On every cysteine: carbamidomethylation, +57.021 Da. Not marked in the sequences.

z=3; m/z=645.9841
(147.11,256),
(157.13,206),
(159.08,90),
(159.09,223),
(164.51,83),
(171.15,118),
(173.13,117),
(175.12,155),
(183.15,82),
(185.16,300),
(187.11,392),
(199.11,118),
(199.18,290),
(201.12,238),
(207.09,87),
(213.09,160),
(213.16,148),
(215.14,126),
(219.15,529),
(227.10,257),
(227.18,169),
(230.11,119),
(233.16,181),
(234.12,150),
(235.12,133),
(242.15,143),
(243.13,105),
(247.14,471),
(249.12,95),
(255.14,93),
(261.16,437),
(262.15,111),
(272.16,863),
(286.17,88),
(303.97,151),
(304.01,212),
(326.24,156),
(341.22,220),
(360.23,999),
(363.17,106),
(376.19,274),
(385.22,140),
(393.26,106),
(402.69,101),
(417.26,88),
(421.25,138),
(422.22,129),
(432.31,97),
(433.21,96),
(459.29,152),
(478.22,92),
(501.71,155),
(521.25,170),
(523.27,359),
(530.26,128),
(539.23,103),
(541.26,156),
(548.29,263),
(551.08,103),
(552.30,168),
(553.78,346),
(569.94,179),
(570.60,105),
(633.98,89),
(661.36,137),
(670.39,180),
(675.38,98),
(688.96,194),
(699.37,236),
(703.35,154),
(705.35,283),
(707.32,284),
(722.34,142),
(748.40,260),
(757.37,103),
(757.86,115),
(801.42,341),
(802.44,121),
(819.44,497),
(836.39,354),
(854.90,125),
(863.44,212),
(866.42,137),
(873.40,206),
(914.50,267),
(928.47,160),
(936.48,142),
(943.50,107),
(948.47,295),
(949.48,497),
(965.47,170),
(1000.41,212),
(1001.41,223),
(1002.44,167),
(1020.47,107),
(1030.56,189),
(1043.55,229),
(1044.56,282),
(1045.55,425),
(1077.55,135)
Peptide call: SAPHQWPSPEASIELMR (99%)
PTMs: none | Elemental formula: C85H130N24O26S | Theoretical neutral mass: 1934.9309 Da | Matched intensity: 19% | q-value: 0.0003 | From protein: Actin filament-associated protein 1-like 2 (AFAP1L2, Q17R10) | Residues: 158-174 | Measured neutral mass: 1934.930 Da
Peak labels: 159.08 is b2 | 159.09 is Imm-W | 175.12 is y1 | 402.69 is b7(2+) | 521.25 is b5 | 523.27 is y9(2+) | 548.29 is y4 | 661.36 is y5 | 707.32 is b6 | 748.40 is y6 | 801.42 is y7-H2O | 819.44 is y7 | 873.40 is b8-H2O | 948.47 is y8 | 1045.55 is y9

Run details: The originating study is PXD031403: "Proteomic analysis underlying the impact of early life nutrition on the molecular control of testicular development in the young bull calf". Sample species: Bos taurus. Proteins were proteolysed with trypsin. MS instrument: Q Exactive | fragmentation: HCD.